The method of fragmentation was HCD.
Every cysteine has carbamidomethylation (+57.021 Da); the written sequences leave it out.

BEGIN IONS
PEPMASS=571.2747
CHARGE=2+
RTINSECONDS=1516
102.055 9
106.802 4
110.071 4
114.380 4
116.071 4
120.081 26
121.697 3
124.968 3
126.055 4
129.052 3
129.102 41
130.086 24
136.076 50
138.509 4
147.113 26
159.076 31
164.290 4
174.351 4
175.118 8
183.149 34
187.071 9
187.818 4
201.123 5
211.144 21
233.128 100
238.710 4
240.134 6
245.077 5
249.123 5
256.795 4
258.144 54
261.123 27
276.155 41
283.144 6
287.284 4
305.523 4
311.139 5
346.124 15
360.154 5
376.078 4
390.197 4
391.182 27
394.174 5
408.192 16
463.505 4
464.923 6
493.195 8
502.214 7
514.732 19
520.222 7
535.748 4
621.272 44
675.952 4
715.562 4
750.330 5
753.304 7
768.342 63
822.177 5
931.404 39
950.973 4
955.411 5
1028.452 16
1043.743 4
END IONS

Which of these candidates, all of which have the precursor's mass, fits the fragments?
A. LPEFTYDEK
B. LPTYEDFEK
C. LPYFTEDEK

C, which is LPYFTEDEK.

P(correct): 99%
Fragment matches:
102.055	immonium E
120.081	immonium F
129.102	y1-H2O
130.086	y1-NH3
136.076	immonium Y
147.113	y1
183.149	a2
211.144	b2
233.128	PY-CO internal
245.077	ED internal
249.123	FT internal
258.144	y2-H2O
261.123	PY internal
276.155	y2
311.139	y5 2+
346.124	TED internal
391.182	y3
408.192	PYF internal
493.195	FTED internal
502.214	y4-H2O
514.732	y8 2+
520.222	y4
621.272	y5
750.330	y6-H2O
753.304	PYFTED internal
768.342	y6
931.404	y7
1028.452	y8